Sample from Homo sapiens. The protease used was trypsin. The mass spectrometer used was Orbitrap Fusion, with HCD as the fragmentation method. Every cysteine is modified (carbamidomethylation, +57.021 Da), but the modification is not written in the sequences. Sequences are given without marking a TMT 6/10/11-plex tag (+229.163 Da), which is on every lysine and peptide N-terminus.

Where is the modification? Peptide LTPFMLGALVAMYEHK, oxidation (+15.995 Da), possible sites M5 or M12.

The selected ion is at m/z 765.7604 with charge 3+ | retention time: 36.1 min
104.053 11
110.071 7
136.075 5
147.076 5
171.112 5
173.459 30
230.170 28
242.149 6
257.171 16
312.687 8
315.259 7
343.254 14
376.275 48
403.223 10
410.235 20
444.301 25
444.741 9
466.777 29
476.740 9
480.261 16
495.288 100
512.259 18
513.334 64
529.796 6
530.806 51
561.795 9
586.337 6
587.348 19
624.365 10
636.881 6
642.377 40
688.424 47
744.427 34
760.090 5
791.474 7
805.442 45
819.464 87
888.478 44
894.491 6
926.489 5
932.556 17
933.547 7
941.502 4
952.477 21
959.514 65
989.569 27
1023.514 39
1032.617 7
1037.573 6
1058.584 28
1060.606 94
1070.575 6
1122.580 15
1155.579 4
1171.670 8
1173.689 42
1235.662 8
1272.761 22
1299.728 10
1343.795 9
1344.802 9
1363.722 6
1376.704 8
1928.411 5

Modification at M12 explains b5 at 819.464, b8 at 1060.606 and b9 at 1173.689; modification at M5 does not. M12 is the modified position, so the peptide reads LTPFMLGALVAM(+15.99)YEHK.

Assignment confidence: confident
Ion assignments: 376.275 y1; 513.334 y2; 257.171 y2²⁺; 642.377 y3; 805.442 y4; 403.223 y4²⁺; 952.477 y5; 476.740 y5²⁺; 1023.514 y6; 512.259 y6²⁺; 1122.580 y7; 561.795 y7²⁺; 1235.662 y8; 1363.722 y10; 926.489 y14²⁺; 343.254 b1; 444.301 b2; 688.424 b4; 819.464 b5; 932.556 b6; 989.569 b7; 1060.606 b8; 1173.689 b9; 1272.761 b10; 1343.795 b11; 624.365 y3-H2O; 312.687 y3-H2O²⁺; 888.478 y5-CH4SO; 444.741 y5-CH4SO²⁺; 959.514 y6-CH4SO; 480.261 y6-CH4SO²⁺; 1058.584 y7-CH4SO; 529.796 y7-CH4SO²⁺; 1171.670 y8-CH4SO; 1299.728 y10-CH4SO; 894.491 y14-CH4SO²⁺; 315.259 a1; 1032.617 a8; 744.427 parent-CH4SO³⁺; 760.090 parent-NH3³⁺; 171.112 LG internal; 242.149 LGA internal; 104.053 imm(M); 110.071 imm(H); 136.075 imm(Y); 230.170 intact tag; 1344.802 b11 M+1